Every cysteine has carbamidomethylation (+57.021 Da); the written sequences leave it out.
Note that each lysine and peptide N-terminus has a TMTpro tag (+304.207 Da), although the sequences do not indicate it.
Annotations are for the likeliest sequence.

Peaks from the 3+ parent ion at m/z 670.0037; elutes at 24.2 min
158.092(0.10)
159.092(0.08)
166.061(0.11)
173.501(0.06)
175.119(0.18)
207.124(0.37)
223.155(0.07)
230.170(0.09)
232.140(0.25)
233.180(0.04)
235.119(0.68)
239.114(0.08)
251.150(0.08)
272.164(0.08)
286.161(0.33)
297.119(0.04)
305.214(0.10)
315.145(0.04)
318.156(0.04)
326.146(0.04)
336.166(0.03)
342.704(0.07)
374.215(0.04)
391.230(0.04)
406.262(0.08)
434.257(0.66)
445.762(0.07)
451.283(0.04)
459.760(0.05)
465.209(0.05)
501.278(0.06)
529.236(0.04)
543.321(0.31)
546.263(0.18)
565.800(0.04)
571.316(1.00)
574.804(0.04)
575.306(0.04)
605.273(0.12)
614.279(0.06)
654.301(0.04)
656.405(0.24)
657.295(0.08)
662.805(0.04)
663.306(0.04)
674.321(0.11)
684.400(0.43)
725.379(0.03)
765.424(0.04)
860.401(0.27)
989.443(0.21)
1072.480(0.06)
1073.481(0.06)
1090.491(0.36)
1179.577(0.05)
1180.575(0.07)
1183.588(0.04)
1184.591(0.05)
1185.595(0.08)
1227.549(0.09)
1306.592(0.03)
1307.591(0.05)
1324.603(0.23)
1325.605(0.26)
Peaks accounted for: {"571.316": "b_2", "235.119": "PH internal", "434.257": "b_1", "684.400": "b_3", "207.124": "PH-28 internal", "1090.491": "y_9", "286.161": "b_2^2", "543.321": "a_2", "860.401": "y_7", "1325.605": "y_11 isotope", "232.140": "y_2", "656.405": "a_3", "1324.603": "y_11", "989.443": "y_8", "546.263": "y_5", "175.119": "y_1", "605.273": "y_10-18^2", "674.321": "y_6", "158.092": "y_1-17", "305.214": "whole tag", "1227.549": "y_10", "239.114": "HT internal", "251.150": "HL internal", "657.295": "y_6-17", "159.092": "W immonium", "406.262": "a_1", "342.704": "b_3^2", "223.155": "HL-28 internal", "1073.481": "y_9-18 isotope", "614.279": "y_10^2", "501.278": "b_6-18^2", "1072.480": "y_9-18", "1307.591": "y_11-18 isotope", "459.760": "b_5^2", "465.209": "PHTE internal", "529.236": "y_5-17", "391.230": "b_4^2", "575.306": "b_7^2 isotope", "663.306": "y_11^2 isotope", "662.805": "y_11^2", "315.145": "WQ internal", "574.804": "b_7^2", "565.800": "b_7-18^2", "318.156": "PHT-18 internal", "336.166": "PHT internal", "1306.592": "y_11-18"}
Peptide candidates:
#1 EHLPHTEWQGQEGR, very high, 99%
Modified residues: only the fixed ones; Elemental formula: C81[13C]7H131N25[15N]2O27; Monoisotopic mass: 2006.9883 Da; Precursor error: +0.5 ppm; Intensity explained: 89%; Species: Rattus norvegicus; Measured neutral mass: 2006.989 Da; Residues the ladder does not order: G10-E12

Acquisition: Species of origin: Rattus norvegicus. The sample: material: whole brain. Protein digestion was performed with trypsin. Instrument: Orbitrap Fusion, HCD.